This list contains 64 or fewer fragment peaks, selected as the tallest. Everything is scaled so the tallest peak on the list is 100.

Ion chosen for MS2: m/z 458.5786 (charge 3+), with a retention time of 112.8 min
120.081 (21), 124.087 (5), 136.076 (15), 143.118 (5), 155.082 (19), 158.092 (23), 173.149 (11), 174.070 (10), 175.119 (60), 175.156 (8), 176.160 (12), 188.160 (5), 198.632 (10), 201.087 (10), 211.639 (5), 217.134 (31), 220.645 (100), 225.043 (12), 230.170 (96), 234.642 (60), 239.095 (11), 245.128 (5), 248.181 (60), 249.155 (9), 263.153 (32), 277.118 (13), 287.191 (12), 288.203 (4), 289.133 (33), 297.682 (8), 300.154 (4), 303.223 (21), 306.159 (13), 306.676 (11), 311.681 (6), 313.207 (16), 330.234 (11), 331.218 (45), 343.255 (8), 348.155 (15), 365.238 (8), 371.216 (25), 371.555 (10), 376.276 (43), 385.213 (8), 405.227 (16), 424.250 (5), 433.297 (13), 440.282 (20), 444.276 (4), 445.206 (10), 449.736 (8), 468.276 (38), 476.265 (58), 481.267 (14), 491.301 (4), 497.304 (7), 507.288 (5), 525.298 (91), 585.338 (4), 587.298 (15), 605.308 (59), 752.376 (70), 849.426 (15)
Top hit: [+229.1629]-THGPFEAVMR - 0.99
Mods: a TMT 6/10/11-plex tag on the N-terminus; Elemental formula: C58[13C]4H97N16[15N]O16S; Monoisotopic mass: 1372.7124 Da; Backbone bonds with an ion: 9 of 9; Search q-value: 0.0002; Protein: E3 ubiquitin-protein ligase RNF213 (RNF213, Q63HN8); Protein positions: 3967-3976; Protein's organism: Homo sapiens; Neutral mass: 1372.714 Da
Identified fragments: 120.081 (imm(F)), 155.082 (int. GP), 158.092 (y1-NH3), 175.119 (y1), 201.087 (int. EA), 217.134 (int. PF-CO), 230.170 (tag ion), 234.642 (b2 2+), 245.128 (int. PF), 263.153 (b3 2+), 277.118 (int. FE), 289.133 (y2-NH3), 300.154 (int. EAV), 303.223 (a1), 306.159 (y2), 311.681 (b4 2+), 331.218 (b1), 348.155 (int. FEA), 385.213 (b5 2+), 405.227 (y3), 440.282 (a2), 445.206 (int. PFEA), 449.736 (b6 2+), 468.276 (b2), 476.265 (y4), 497.304 (a3), 507.288 (b3-H2O), 525.298 (b3), 587.298 (y5-H2O), 605.308 (y5), 752.376 (y6), 849.426 (y7)

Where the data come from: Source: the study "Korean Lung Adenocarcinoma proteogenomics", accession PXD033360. The specimen is from Homo sapiens. The sample: material: lung tissue; clinical group: never-smoker lung adenocarcinoma without EGFR or ALK alteration; extract: tryptic peptides, high-pH reversed-phase fraction, global proteome; fraction: 21. The sample was digested using trypsin. The peptide ions were fragmented by HCD; the mass spectrometer was Q Exactive.